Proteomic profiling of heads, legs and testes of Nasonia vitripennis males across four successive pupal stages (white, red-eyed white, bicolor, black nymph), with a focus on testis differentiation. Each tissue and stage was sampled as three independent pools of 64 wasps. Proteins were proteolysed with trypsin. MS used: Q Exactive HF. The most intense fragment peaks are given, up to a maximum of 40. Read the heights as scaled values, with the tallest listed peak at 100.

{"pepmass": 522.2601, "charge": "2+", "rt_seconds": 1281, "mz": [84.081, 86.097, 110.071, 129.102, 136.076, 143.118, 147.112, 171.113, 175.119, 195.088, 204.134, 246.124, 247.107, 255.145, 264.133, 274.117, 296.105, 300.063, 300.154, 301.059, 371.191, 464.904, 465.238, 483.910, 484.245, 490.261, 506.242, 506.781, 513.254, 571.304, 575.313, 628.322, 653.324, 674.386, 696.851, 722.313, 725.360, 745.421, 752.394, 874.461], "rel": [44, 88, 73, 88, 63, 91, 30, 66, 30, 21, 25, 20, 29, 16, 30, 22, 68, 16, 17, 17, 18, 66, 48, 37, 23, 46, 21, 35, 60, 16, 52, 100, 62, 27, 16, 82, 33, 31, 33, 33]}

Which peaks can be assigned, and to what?
y1 = 147.112; y2 = 204.134; y5 = 490.261; y6 = 653.324; y7 = 752.394; y1-H2O = 129.102; b2-H2O = 274.117; a2 = 264.133; p-H2O²⁺ = 513.254; imm. K-NH3 = 84.081; imm. Y = 136.076

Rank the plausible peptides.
{"QYVYSAQGK": "confident, 99%"}
Probably mixed in: AVEAVGNASVK, charge 2, m/z 522.79; its peaks: b2 = 171.113; b3 = 300.154; b4 = 371.191; y6 = 575.313; y7 = 674.386; y8 = 745.421; y9 = 874.461